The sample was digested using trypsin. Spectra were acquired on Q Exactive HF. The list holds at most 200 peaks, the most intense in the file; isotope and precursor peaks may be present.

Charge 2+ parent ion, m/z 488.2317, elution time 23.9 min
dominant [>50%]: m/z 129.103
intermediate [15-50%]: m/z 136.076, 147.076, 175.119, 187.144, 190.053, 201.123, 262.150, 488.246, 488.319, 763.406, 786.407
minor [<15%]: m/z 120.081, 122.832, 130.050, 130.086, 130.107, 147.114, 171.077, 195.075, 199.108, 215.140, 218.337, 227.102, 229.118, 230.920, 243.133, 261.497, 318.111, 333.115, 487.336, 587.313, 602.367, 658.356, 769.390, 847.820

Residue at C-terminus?
R, that is, arginine.

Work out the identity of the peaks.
{"175.12": "y(1)", "190.05": "b(1)", "262.15": "y(2)", "318.11": "b(2)", "587.31": "y(5)", "658.36": "y(6)", "769.39": "y(7)-NH3", "786.41": "y(7)"}

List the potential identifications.
[+42.0106]-M[+15.9949]QAVPESR, probability 0.99

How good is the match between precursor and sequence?
Expected m/z 488.2318; deviation -0.3 ppm.

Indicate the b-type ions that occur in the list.
b1 and b2.